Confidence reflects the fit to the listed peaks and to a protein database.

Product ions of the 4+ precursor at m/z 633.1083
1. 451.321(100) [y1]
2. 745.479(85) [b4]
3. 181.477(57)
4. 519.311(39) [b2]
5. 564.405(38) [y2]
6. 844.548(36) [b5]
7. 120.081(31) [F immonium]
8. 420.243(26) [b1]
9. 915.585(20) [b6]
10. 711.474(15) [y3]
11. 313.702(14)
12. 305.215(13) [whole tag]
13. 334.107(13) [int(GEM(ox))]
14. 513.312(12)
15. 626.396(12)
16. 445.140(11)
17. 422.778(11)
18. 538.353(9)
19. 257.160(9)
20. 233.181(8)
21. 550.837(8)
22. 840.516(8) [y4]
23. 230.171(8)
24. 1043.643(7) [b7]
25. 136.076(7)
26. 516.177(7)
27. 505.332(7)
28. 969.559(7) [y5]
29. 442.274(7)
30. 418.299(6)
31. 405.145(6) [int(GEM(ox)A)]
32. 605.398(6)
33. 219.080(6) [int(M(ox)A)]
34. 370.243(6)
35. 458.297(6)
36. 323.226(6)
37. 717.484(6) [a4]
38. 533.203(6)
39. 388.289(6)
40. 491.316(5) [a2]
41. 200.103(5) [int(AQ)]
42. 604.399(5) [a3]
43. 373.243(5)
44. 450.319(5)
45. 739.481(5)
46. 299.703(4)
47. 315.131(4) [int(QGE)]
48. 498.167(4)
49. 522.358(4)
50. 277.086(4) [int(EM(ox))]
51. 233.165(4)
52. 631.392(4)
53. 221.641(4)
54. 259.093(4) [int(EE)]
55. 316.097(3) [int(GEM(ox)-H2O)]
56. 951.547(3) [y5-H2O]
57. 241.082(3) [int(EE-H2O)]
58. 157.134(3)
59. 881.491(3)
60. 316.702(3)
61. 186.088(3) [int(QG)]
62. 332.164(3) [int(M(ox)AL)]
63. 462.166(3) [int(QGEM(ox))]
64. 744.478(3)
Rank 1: (tmtpro)-DVLLVAQGEM(ox)ALEEFLK(tmtpro) (very strong)
PTMs: a TMTpro tag on the N-terminus, oxidation on M10 and a TMTpro tag on K17; Mass error: -0.6 ppm; Intensity explained: 65%; Cleavages seen: 11 of 16; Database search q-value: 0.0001

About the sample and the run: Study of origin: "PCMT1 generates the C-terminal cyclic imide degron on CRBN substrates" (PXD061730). The study covers Homo sapiens and Mus musculus. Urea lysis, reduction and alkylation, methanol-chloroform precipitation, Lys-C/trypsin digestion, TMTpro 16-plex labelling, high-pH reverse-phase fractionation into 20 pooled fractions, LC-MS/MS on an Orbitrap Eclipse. Recorded for this sample: run type: fraction series; material: hippocampus; tmt channels: wild type and Crbn knockout mice (4 each); fraction: 14. Proteolysis was carried out with trypsin. Which instrument and fragmentation? Orbitrap Eclipse and HCD.